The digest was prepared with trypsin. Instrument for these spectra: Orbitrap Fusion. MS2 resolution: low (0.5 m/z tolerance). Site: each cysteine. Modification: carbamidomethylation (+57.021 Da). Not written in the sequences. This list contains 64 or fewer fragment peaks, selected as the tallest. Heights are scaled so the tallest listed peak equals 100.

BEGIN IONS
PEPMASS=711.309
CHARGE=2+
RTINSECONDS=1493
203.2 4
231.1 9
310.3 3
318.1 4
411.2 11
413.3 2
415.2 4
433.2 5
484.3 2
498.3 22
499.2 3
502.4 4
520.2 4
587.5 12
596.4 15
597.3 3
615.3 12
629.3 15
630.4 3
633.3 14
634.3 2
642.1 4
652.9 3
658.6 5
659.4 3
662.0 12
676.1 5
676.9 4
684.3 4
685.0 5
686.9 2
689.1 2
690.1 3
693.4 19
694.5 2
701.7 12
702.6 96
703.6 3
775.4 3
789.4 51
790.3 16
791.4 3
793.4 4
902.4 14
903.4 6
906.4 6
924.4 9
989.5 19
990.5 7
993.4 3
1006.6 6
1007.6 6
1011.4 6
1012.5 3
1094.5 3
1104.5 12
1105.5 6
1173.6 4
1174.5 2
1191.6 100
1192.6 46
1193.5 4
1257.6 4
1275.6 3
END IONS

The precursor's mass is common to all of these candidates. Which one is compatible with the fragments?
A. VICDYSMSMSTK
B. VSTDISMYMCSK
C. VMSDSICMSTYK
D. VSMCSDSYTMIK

Answer: C, VMSDSICMSTYK. Totals of matched b and y ions: 4 for A, 3 for B, 20 for C and 4 for D.

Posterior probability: 99%
Peak labels: {"y(10)": 1191.6, "precursor-H2O 2+": 702.6, "y(6)": 789.4, "y(10) 13C": 1192.6, "y(4)": 498.3, "y(8)": 989.5, "y(6) 13C": 790.3, "y(5)": 629.3, "y(10) 2+": 596.4, "b(6)": 633.3, "y(7)": 902.4, "y(10)-H2O 2+": 587.5, "y(9)": 1104.5, "y(11) 2+": 662.0, "b(6)-H2O": 615.3, "y(3)": 411.2, "b(2)": 231.1, "b(8)": 924.4, "y(8) 13C": 990.5, "y(9) 13C": 1105.5, "y(7) 13C": 903.4, "b(8)-H2O": 906.4, "b(9)": 1011.4, "b(4)": 433.2, "b(7)": 793.4, "y(10)-H2O": 1173.6, "a(2)": 203.2, "b(11)-H2O": 1257.6, "b(4)-H2O": 415.2, "b(5)": 520.2, "b(3)": 318.1, "b(9)-H2O": 993.4, "y(5) 13C": 630.4, "y(4) 13C": 499.2, "y(2)": 310.3, "b(7)-H2O": 775.4, "b(9) 13C": 1012.5, "b(11)": 1275.6, "b(10)-H2O": 1094.5, "b(6) 13C": 634.3}